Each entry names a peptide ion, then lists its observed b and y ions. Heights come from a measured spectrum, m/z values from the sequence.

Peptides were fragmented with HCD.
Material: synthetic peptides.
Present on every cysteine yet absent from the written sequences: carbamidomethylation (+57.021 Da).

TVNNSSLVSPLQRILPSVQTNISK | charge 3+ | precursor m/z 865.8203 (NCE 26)
m=147.113;h=5 [y1]
m=201.123;h=30 [b2]
m=234.145;h=5 [y2]
m=315.166;h=7 [b3]
m=429.209;h=5 [b4]
m=487.269;h=5 [y9²⁺]
m=516.241;h=7 [b5]
m=755.423;h=7 [b14²⁺]
m=811.965;h=5 [b15²⁺]
m=847.502;h=44 [y15²⁺]
m=891.018;h=93 [y16²⁺]
m=940.552;h=100 [y17²⁺]
m=973.531;h=38 [y9]
m=997.094;h=67 [y18²⁺]
m=1040.610;h=74 [y19²⁺]
m=1084.126;h=57 [y20²⁺]
m=1141.147;h=36 [y21²⁺]
m=1198.169;h=74 [y22²⁺]

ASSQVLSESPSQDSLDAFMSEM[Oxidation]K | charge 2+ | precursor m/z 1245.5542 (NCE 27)
m=374.167;h=24 [b4]
m=473.235;h=63 [b5]
m=510.223;h=32 [y4]
m=586.320;h=41 [b6]
m=641.263;h=43 [y5]
m=788.332;h=27 [y6]
m=859.369;h=25 [y7]
m=974.396;h=31 [y8]
m=1087.480;h=21 [y9]
m=1201.570;h=22 [b12]
m=1289.539;h=24 [y11]
m=1601.682;h=100 [y14]
m=1688.714;h=56 [y15]

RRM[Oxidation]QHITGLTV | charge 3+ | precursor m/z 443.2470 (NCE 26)
m=118.086;h=26 [y1]
m=219.134;h=25 [y2]
m=363.185;h=1 [b5²⁺]
m=419.727;h=2 [b6²⁺]
m=470.251;h=3 [b7²⁺]
m=498.761;h=37 [b8²⁺]
m=555.303;h=100 [b9²⁺]
m=588.303;h=2 [b4]
m=605.827;h=60 [b10²⁺]